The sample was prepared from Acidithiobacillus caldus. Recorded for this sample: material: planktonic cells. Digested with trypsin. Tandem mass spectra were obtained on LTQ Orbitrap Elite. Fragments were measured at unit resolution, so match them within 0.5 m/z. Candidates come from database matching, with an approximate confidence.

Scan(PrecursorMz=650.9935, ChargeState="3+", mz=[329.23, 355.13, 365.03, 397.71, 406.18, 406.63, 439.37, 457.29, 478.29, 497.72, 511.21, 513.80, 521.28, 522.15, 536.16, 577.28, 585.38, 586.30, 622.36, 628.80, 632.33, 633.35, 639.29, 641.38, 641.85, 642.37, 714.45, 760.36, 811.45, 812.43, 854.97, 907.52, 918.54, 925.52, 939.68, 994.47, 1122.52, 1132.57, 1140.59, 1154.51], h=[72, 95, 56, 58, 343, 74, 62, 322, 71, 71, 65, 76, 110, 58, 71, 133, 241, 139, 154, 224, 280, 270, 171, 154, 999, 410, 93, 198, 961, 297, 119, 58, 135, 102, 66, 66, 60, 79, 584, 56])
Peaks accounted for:
mz,ion
457.29,y4
585.38,y5 +Q
714.45,y6 +E
811.45,y7 +P
406.18,y7^2+
939.68,y8 +Q
513.80,y9^2+ +S
854.97,y14^2+
925.52,b7
1140.59,b9 +SQ
439.37,y4-18
760.36,b6-18
907.52,b7-18
994.47,b8-18
497.72,b8-18^2+
1122.52,b9-18
812.43,y7 13C
Leading candidate: EISREYFSQPEQPGRK - fairly high
Mods: none
Mass error: -0.4 ppm
Intensity explained: 49%
Protein: Ribonuclease E (rne, A0A1E7YPE7)
Position in protein: 72-87
Protein's organism: Acidithiobacillus caldus